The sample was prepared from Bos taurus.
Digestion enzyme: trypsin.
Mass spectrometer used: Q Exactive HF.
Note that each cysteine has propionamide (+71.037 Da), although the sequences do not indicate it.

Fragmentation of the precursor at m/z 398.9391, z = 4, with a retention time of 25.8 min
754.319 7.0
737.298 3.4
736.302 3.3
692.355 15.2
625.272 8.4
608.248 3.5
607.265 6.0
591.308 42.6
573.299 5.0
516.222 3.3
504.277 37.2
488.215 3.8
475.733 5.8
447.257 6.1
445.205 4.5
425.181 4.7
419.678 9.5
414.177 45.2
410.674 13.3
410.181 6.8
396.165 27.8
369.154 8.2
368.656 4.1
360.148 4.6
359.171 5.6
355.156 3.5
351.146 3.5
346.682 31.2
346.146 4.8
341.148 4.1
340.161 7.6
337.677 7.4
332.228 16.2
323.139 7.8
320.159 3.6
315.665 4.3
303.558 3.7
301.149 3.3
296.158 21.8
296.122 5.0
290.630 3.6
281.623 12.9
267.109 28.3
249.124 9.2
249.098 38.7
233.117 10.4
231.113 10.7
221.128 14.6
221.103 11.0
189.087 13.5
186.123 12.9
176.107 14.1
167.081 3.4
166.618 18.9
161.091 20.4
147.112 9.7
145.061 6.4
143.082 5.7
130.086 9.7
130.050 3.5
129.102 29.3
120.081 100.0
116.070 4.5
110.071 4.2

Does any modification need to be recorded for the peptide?
None.

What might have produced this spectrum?
EHFPNEFTSGDGKK, probability 0.99

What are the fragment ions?
- imm. F, 120.081
- b3, 414.177
- y6, 591.308
- b2-H2O, 249.098
- y5, 504.277
- y7²⁺, 346.682
- y1-H2O, 129.102
- b2, 267.109
- b3-H2O, 396.165
- y6²⁺, 296.158
- internal TS-CO, 161.091
- y3²⁺, 166.618
- y3, 332.228
- y7, 692.355
- internal FT-CO, 221.128
- internal TS, 189.087
- internal GK, 186.123
- internal FT-H2O, 231.113
- y1, 147.112
- y1-NH3, 130.086
- internal FT, 249.124
- b5, 625.272
- y7-H2O²⁺, 337.677
- b6, 754.319
- internal SG, 145.061
- y4, 447.257
- b5-H2O, 607.265
- y9-H2O²⁺, 475.733
- internal FPN, 359.171
- y6-H2O, 573.299
- imm. H, 110.071
- b6-H2O²⁺, 368.656
- internal PNE, 341.148
- internal FPNE, 488.215
- b5-NH3, 608.248
- internal DGK, 301.149
- b6-H2O, 736.302